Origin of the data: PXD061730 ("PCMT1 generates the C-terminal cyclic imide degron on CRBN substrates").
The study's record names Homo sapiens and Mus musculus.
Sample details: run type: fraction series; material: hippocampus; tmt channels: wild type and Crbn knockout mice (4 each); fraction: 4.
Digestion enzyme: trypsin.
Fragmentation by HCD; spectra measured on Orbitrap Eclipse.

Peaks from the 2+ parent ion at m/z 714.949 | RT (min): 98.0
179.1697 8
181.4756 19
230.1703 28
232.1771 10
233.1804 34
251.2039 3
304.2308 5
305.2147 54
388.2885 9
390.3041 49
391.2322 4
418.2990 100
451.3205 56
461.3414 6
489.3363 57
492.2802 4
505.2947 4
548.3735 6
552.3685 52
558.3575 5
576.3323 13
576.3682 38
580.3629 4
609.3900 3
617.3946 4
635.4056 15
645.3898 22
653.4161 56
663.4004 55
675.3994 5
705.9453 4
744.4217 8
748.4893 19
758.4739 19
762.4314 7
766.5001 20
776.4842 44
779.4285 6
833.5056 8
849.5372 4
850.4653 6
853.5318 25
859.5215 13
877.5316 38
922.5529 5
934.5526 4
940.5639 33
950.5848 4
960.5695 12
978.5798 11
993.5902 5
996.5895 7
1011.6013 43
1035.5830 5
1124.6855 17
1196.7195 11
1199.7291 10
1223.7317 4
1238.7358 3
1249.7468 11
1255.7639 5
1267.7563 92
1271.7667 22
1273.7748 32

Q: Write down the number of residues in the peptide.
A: The peptide is 8 residues long.

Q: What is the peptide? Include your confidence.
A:
  (+304.21)-LASSLTTK(+304.21) (99%)

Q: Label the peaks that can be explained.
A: {"451.32": "y(1)", "552.37": "y(2)", "653.42": "y(3)", "766.50": "y(4)", "853.53": "y(5)", "940.56": "y(6)", "1011.60": "y(7)", "418.30": "b(1)", "489.34": "b(2)", "576.37": "b(3)", "663.40": "b(4)", "776.48": "b(5)", "877.53": "b(6)", "978.58": "b(7)", "635.41": "y(3)-H2O", "748.49": "y(4)-H2O", "922.55": "y(6)-H2O", "993.59": "y(7)-H2O", "558.36": "b(3)-H2O", "645.39": "b(4)-H2O", "758.47": "b(5)-H2O", "859.52": "b(6)-H2O", "960.57": "b(7)-H2O", "390.30": "a(1)", "461.34": "a(2)", "548.37": "a(3)", "849.54": "a(6)", "950.58": "a(7)", "705.95": "p-H2O²⁺", "305.21": "cleaved tag"}

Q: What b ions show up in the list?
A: b1, b2, b3, b4, b5, b6 and b7.